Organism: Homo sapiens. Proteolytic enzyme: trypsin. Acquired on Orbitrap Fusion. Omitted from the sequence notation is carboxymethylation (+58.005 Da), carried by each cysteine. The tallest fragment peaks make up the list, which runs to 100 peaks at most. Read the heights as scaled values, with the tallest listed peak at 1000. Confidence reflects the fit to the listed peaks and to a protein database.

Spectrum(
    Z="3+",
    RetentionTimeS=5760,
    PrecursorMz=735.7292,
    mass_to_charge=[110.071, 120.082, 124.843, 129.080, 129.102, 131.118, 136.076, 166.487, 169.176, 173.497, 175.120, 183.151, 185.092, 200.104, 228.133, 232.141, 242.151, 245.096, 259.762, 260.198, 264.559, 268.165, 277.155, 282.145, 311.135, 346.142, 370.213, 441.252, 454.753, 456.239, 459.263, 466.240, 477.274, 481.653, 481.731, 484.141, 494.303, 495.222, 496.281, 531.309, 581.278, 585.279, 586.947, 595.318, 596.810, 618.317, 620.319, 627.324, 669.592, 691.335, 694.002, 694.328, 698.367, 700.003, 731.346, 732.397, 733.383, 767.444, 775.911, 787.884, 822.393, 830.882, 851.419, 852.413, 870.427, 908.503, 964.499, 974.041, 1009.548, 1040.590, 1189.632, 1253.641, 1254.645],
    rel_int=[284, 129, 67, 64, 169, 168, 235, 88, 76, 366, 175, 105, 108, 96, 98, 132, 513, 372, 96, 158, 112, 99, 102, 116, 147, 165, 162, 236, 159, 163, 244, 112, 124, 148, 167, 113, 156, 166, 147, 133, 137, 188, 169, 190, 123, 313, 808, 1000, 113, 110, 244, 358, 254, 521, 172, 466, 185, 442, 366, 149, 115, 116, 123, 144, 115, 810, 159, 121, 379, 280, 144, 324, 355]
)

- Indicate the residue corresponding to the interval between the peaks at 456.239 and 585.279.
  The step is 129.040; glutamate (E) has residue mass 129.043 and matches it.

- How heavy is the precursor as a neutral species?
  The m/z less the proton mass (1.00728), all multiplied by 3, is 2204.166 Da.

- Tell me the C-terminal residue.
  The residue is arginine (R).

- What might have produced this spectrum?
    IQQALTSPLPM[Oxidation]TPILEGSHR [99%]

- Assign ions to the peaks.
  y(1) at 175.120, y(4) at 456.239, y(5) at 585.279, y(6) at 698.367, y(8) at 908.503, y(8)^2+ at 454.753, y(9) at 1009.548, y(11) at 1253.641, y(11)^2+ at 627.324, y(13)^2+ at 732.397, y(14)^2+ at 775.911, b(2) at 242.151, b(3) at 370.213, b(4) at 441.252, y(9)-H2O^2+ at 496.281, y(11)-H2O^2+ at 618.317, imm H at 110.071, y(11) M+1 at 1254.645

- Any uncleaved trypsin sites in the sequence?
  Missed sites: 0.